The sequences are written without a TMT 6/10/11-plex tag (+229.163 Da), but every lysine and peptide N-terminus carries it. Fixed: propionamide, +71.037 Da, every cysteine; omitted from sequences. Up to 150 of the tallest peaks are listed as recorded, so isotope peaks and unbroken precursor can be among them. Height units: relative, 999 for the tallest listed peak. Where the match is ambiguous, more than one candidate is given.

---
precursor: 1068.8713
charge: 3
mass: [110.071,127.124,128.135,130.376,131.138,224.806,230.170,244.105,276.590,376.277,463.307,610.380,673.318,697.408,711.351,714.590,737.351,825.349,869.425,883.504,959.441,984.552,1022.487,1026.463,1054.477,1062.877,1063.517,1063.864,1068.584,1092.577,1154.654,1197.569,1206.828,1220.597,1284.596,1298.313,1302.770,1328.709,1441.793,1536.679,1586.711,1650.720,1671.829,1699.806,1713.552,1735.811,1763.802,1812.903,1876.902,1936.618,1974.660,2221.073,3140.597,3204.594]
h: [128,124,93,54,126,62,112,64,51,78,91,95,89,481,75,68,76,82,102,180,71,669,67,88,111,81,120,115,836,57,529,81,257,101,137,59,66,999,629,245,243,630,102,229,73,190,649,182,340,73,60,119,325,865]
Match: ADQELM(+15.99)TYSHDNIICGITSVSFSK - confident
Modifications: oxidation on M6
Elemental formula: C133[13C]8H224N32[15N]2O46S2
Precursor error: +1.1 ppm
Backbone bonds with an ion: 14 of 23
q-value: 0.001
Protein: Guanine nucleotide-binding protein G(I)/G(S)/G(T) subunit beta-1 (Gnb1, P62874)
Taxon: Mus musculus
Measured neutral mass: 3203.592 Da
Residues whose order the peaks leave open: A1-Y8, H10-D11, S19-V20
Labelled peaks:
imm(H): 110.071
reporter ion: 127.124
reporter ion: 128.135
reporter ion: 131.138
intact tag: 230.170
y1+: 376.277
y2+: 463.307
y3+: 610.380
y4+: 697.408
y6+: 883.504
y7+: 984.552
b16++: 1054.477
precursor-H2O+++: 1062.877
y9+: 1154.654
b8+: 1197.569
b9-CH4SO+: 1220.597
b9+: 1284.596
y10+: 1328.709
y11+: 1441.793
b11+: 1536.679
b12+: 1650.720
b13-CH4SO+: 1699.806
a13+: 1735.811
b13+: 1763.802
b14-CH4SO+: 1812.903
b14+: 1876.902
b17+: 2221.073
precursor+: 3204.594

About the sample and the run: The biological source of the sample is Mus musculus. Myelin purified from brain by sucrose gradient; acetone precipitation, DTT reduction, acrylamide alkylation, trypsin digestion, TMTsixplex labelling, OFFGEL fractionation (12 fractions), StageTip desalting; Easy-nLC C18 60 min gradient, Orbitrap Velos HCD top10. Sample details: material: brain myelin; mixed conditions: wild type and FA2H knockout at 6, 13 and 17 months. enzyme=trypsin. Recorded on LTQ Orbitrap Velos. These are deconvoluted peaks, so an ion of higher charge, the precursor included, can appear at its 1+ m/z.